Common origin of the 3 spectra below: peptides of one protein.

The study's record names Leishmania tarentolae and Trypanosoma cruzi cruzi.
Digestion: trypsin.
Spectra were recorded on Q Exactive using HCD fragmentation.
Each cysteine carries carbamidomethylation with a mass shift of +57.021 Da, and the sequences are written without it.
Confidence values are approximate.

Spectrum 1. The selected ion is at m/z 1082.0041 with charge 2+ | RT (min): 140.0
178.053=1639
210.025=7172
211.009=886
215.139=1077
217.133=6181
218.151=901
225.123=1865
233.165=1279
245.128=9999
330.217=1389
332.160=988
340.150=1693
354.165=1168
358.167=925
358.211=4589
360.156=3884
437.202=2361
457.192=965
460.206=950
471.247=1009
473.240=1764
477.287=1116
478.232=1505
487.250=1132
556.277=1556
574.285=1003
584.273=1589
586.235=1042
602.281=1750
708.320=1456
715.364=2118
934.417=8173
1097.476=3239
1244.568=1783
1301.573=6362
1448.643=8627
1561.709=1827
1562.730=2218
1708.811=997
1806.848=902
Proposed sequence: ELDPFIFGFYPETEEMAK
Estimated confidence: 99%
Peak assignments: 215.139 is a2, 217.133 is int(PF-CO), 218.151 is y2, 225.123 is b2-H2O, 245.128 is int(PF), 332.160 is y3-NH3, 340.150 is b3-H2O, 358.167 is b3, 358.211 is int(PFI), 360.156 is int(DPF), 437.202 is b4-H2O, 457.192 is int(PETE), 473.240 is int(LDPF), 478.232 is y4, 574.285 is a5, 584.273 is b5-H2O, 586.235 is int(PETEE), 602.281 is b5, 708.320 is y6, 715.364 is b6, 934.417 is y8, 1097.476 is y9, 1244.568 is y10, 1301.573 is y11, 1448.643 is y12, 1561.709 is y13, 1708.811 is y14

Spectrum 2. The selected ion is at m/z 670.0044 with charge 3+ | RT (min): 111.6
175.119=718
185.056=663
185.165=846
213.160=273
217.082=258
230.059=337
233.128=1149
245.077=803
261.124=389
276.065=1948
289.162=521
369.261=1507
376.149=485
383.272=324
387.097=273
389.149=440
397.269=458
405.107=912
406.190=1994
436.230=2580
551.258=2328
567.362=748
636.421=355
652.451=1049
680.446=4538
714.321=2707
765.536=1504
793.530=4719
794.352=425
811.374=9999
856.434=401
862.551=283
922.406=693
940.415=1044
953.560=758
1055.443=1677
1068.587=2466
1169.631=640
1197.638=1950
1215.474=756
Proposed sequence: LVRPTLLCDEPYDFNR
Estimated confidence: 99%
Peak assignments: 175.119 is y1, 185.165 is a2, 213.160 is b2, 217.082 is int(DE-CO), 233.128 is int(PY-CO), 245.077 is int(DE), 261.124 is int(PY), 276.065 is int(CD), 289.162 is y2, 369.261 is b3, 376.149 is int(PYD), 387.097 is int(CDE-H2O), 389.149 is int(LCD), 397.269 is b7++, 405.107 is int(CDE), 406.190 is y6++, 436.230 is y3, 551.258 is y4, 567.362 is b5, 652.451 is a6, 680.446 is b6, 714.321 is y5, 765.536 is a7, 793.530 is b7, 794.352 is y6-NH3, 811.374 is y6, 922.406 is y7-H2O, 940.415 is y7, 953.560 is b8, 1055.443 is y8, 1068.587 is b9, 1169.631 is a10, 1197.638 is b10, 1215.474 is y9

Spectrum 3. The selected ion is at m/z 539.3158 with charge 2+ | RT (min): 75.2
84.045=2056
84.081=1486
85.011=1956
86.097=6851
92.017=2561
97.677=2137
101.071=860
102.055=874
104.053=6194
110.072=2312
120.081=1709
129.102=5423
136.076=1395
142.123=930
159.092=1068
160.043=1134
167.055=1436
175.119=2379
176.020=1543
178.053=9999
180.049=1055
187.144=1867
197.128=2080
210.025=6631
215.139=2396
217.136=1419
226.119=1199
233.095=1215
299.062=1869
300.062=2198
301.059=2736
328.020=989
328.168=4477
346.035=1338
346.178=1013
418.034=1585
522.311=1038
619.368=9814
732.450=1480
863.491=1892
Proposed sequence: LTMLPPHIR
Estimated confidence: 99%
Peak assignments: 86.097 is imm(L/I), 104.053 is imm(M), 110.072 is imm(H), 175.119 is y1, 187.144 is a2, 197.128 is b2-H2O, 215.139 is b2, 233.095 is int(TM), 328.168 is b3-H2O, 346.178 is b3, 522.311 is y4, 619.368 is y5, 732.450 is y6, 863.491 is y7

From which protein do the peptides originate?
Large ribosomal subunit protein uL4m (LtaPh_1112600, A0A640KBE3, Leishmania tarentolae).

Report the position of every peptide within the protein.
ELDPFIFGFYPETEEMAK (128-145), LVRPTLLCDEPYDFNR (300-315), LTMLPPHIR (367-375).

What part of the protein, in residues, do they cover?
9%, that is 43 of 458 residues.